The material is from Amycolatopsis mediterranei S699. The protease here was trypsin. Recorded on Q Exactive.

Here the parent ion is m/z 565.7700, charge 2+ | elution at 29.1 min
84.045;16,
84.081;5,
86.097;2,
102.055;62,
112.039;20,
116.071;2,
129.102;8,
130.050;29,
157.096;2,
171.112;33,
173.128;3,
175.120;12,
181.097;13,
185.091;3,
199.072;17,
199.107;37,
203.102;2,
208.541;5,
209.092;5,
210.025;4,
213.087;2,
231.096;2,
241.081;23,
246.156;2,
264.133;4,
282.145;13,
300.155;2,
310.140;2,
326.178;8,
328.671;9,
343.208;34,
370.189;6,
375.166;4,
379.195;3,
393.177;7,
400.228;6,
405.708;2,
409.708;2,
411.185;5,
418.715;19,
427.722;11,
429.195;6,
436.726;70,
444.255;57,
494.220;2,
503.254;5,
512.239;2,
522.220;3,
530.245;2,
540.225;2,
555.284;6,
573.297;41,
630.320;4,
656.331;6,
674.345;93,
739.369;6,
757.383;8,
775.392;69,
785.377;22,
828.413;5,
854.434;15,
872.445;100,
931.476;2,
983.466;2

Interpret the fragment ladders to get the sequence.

A precursor at m/z 565.7700 with charge 2+ means a neutral mass of 1129.525 Da.

For the y series, read from the C-terminus and start from water plus a proton (19.018):
y1 175.120: +156.102 = R
y2 246.156: +71.036 = A
y3 343.208: +97.052 = P
y4 444.255: +101.047 = T
y5 573.297: +129.042 = E
y6 674.345: +101.048 = T
y7 775.392: +101.047 = T
y8 872.445: +97.053 = P
Interval from the last y ion to the full peptide (MH+): 258.09 = a gap consistent with E + E

Reading, N- to C-terminus: [258.09 Da]PTTETPAR (unresolved stretches are given as masses).

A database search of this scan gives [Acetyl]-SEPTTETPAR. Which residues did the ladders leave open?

[Acetyl]-SE weighs 258.085, for the gap of 258.09.
Its calculated mass is 1129.525 Da, and the precursor gives 1129.525.

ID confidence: confident
Peak identities:
84.045,immonium E-H2O
102.055,a1
130.050,b1
171.112,int. PT-CO
175.120,y1
181.097,int. PT-H2O
185.091,int. TT-H2O
199.107,int. PT
203.102,int. TT
231.096,a2
241.081,b2-H2O
246.156,y2
282.145,int. PTT-H2O
300.155,int. PTT
326.178,y3-NH3
328.671,y6-H2O 2+
343.208,y3
379.195,y7-H2O 2+
427.722,y8-H2O 2+
429.195,int. EPTT
436.726,y8 2+
444.255,y4
530.245,int. PTTET
540.225,b5-H2O
555.284,y5-H2O
573.297,y5
656.331,y6-H2O
674.345,y6
757.383,y7-H2O
775.392,y7
854.434,y8-H2O
872.445,y8